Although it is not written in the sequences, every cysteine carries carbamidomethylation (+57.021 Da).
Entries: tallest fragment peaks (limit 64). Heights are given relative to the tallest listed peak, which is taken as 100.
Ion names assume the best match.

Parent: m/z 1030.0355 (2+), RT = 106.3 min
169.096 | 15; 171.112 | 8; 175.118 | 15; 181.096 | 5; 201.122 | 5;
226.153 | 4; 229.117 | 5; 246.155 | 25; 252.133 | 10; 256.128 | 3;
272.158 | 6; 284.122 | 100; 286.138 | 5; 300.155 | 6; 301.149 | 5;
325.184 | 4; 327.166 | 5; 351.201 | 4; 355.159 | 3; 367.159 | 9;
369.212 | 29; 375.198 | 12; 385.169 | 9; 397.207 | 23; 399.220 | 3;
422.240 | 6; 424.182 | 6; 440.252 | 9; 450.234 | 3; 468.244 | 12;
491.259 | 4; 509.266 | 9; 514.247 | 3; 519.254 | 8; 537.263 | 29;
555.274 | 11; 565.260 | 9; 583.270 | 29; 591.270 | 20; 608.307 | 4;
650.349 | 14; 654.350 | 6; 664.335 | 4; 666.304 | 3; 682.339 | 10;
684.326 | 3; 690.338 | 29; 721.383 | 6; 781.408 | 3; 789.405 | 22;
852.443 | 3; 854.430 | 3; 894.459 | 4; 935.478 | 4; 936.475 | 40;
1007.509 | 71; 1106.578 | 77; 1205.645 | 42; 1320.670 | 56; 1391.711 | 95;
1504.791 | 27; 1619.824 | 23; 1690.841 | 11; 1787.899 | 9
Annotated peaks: [(169.096, "int. PA"), (171.112, "b2"), (175.118, "y1"), (201.122, "int. DI-CO"), (229.117, "int. DI"), (246.155, "y2"), (256.128, "int. GTP"), (272.158, "b3"), (284.122, "int. PAD"), (286.138, "int. ADV"), (300.155, "int. ADI"), (327.166, "int. GTPA"), (351.201, "b4-H2O"), (369.212, "b4"), (375.198, "y3"), (385.169, "int. TPAD"), (397.207, "int. PADI"), (399.220, "int. IADV"), (422.240, "b5-H2O"), (440.252, "b5"), (468.244, "int. PADIA"), (537.263, "b6-H2O"), (555.274, "b6"), (583.270, "int. PADIAD"), (591.270, "y5"), (650.349, "b7-H2O"), (690.338, "y6"), (721.383, "b8-H2O"), (789.405, "y7"), (894.459, "y17++"), (935.478, "b10-H2O"), (936.475, "y8"), (1007.509, "y9"), (1106.578, "y10"), (1205.645, "y11"), (1320.670, "y12"), (1391.711, "y13"), (1504.791, "y14"), (1619.824, "y15"), (1690.841, "y16"), (1787.899, "y17")]
Best match: LGTPADIADVVAFVVSEEAR
Posterior probability: 99%
Modifications: none | Share of listed intensity explained: 88% | Bonds covered: 17 of 19 | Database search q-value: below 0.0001 | Source protein: Putative oxidoreductase (NITMOv2_0018, A0A0K2G7A5) | Residues whose order the peaks leave open: L1-G2, S16-E17

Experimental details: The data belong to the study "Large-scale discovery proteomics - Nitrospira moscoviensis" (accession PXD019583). organism=Nitrospira moscoviensis. Experimental condition: run type: fraction series; strain: M-1; genome: NZ_CP011801.1; material: cells; medium: NOB mineral salts medium with nitrite; setting: membrane bioreactor, steady state; extract: soluble protein fraction, high pH reversed-phase fractionated; fraction: high pH fraction 6. Digested with trypsin. The spectra were recorded on Q Exactive.